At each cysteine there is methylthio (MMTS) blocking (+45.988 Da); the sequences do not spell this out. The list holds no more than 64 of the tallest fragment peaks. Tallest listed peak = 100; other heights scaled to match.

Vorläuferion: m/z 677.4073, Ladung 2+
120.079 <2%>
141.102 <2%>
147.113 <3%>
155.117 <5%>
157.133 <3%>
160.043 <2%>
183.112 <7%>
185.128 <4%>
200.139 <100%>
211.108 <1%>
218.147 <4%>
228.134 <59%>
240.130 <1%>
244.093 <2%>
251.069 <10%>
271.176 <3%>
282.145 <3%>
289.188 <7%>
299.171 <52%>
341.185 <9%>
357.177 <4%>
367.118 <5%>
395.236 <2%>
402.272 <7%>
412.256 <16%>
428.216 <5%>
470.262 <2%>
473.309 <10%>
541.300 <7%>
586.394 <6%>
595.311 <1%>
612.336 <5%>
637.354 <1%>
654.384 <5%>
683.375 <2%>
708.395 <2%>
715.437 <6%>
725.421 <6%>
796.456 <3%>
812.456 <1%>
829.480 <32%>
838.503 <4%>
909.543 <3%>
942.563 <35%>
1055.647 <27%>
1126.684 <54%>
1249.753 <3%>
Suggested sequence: NIALINEIALAAK
Reliability: secure, 99%
Elemental formula: C61H108N16O18 | Mass error: -2.0 ppm | Bonds covered: 11 of 12 | Protein match: Spherulation-specific family 4 (HPBE_LOCUS22514, A0A183GIP3) | Position in protein: 138-150 | Taxon: Heligmosomoides polygyrus | Residues whose order the peaks leave open: N1-I2
Marked peaks:
* 147.11 = y1
* 157.13 = IA-CO internal
* 185.13 = IA internal
* 200.14 = a2
* 211.11 = b2-NH3
* 218.15 = y2
* 228.13 = b2
* 244.09 = NE internal
* 271.18 = a3
* 282.15 = b3-NH3
* 289.19 = y3
* 299.17 = b3
* 357.18 = INE internal
* 402.27 = y4
* 412.26 = b4
* 428.22 = NEIA internal
* 470.26 = LINE internal
* 473.31 = y5
* 586.39 = y6
* 715.44 = y7
* 812.46 = y8-NH3
* 829.48 = y8
* 942.56 = y9
* 1055.65 = y10
* 1126.68 = y11

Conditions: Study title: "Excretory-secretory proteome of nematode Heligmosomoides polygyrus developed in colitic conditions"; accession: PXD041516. Organism(s): Heligmosomoides polygyrus bakeri. Experimental condition: material: excretory-secretory products; time: L4 stage (6 days post infection). Protein cleavage by trypsin. MS/MS acquired on LTQ Orbitrap Elite.